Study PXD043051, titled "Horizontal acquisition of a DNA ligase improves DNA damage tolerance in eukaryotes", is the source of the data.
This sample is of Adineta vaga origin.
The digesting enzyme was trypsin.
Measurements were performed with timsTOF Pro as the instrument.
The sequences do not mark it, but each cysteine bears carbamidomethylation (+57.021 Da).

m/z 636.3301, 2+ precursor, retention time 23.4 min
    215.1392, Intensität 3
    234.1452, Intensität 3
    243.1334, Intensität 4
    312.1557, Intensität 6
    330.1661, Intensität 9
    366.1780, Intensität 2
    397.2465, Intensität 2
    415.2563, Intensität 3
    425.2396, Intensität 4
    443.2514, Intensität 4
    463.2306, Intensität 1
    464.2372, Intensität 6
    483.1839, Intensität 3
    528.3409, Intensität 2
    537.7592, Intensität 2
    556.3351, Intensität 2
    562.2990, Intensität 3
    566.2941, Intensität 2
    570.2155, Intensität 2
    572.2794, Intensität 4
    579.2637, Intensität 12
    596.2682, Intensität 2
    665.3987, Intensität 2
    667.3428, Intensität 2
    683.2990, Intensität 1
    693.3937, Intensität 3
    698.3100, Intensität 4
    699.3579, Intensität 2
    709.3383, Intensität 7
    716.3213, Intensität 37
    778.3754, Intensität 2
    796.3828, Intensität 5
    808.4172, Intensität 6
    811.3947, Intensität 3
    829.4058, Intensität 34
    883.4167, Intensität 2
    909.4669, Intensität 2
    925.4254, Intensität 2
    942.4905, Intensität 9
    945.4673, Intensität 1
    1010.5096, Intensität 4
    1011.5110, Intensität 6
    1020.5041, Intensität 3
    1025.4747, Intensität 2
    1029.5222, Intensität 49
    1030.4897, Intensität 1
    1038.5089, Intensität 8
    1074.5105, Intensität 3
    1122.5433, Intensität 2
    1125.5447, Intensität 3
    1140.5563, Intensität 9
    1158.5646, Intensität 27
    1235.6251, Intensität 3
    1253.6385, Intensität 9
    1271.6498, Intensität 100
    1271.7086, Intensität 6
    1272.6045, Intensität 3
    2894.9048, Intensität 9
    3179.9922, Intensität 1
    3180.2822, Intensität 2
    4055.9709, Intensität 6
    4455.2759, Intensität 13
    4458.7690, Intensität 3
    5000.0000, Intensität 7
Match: IESILHDTESK [99%]
Calculated mass: 1270.6405 Da; Bond coverage: 10 of 10; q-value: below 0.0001; Observed mass: 1270.646 Da; Residues the ladder does not order: none
Fragment matches: 1271.6498 precursor, 1029.5222 y9, 716.3213 y6, 829.4058 y7, 1158.5646 y10, 579.2637 y5, 1140.5563 y10-H2O, 942.4905 y8, 330.1661 b3, 1038.5089 b9, 464.2372 y4, 312.1557 b3-H2O, 808.4172 b7, 1011.5110 y9-H2O, 243.1334 b2, 425.2396 b4-H2O, 443.2514 b4, 698.3100 y6-H2O, 1010.5096 a9, 415.2563 a4, 693.3937 b6, 483.1839 internal HDTE, 234.1452 y2, 811.3947 y7-H2O, 1125.5447 b10, 215.1392 a2, 1020.5041 b9-H2O, 366.1780 internal LHD, 665.3987 a6, 909.4669 b8, 556.3351 b5, 528.3409 a5, 463.2306 y8-NH3 2+